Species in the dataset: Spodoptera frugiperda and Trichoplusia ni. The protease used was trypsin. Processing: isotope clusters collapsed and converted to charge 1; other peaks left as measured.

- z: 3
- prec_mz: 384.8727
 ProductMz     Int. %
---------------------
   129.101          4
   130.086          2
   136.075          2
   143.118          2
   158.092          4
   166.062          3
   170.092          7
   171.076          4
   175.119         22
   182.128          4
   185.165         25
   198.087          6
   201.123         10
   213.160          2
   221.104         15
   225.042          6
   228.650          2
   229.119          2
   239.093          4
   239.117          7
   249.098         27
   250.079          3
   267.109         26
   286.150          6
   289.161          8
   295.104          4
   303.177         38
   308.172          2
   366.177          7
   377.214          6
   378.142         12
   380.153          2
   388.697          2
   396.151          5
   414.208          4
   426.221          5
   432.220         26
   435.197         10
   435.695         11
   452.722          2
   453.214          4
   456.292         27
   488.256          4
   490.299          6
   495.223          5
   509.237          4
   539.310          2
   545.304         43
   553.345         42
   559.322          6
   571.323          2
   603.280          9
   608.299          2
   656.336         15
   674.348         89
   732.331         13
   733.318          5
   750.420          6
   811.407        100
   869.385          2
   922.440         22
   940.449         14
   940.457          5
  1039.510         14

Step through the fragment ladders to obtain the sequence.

Precursor m/z = 384.8727, charge = 3+, neutral mass = 1151.596 Da.

y ladder, read from the C-terminal end, beginning with water plus a proton (19.018):
y1 175.119: +156.101 = R
y2 303.177: +128.058 = Q
y3 432.220: +129.043 = E
y4 545.304: +113.084 = L/I
y5 674.348: +129.044 = E
y6 811.407: +137.059 = H
y7 940.449: +129.042 = E
y8 1039.510: +99.061 = V
From the last y ion up to MH+: 113.09 = L/I

b-ion series, N-terminus onward, starting at 1.007 (a proton):
b2 213.160: +212.153 = possibly L/I + V
b? 608.299: +395.139 = a gap that this step does not resolve

Spectrum assigned to LVEHEIEQR (calc. 1151.593 Da). These steps cannot tell L from I.

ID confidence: 0.99
Assignments: 811.407 = y(6), 674.348 = y(5), 545.304 = y(4), 303.177 = y(2), 249.098 = int(EH-H2O), 432.220 = y(3), 267.109 = int(EH), 185.165 = a(2), 175.119 = y(1), 922.440 = y(7)-H2O, 656.336 = y(5)-H2O, 1039.510 = y(8), 940.449 = y(7), 378.142 = int(EHE-H2O), 201.123 = int(VE-CO), 366.177 = int(VEH), 286.150 = y(2)-NH3, 495.223 = int(VEHE), 396.151 = int(EHE), 158.092 = y(1)-NH3, 414.208 = y(3)-H2O, 509.237 = int(EHEI), 608.299 = b(5), 213.160 = b(2), 229.119 = int(VE)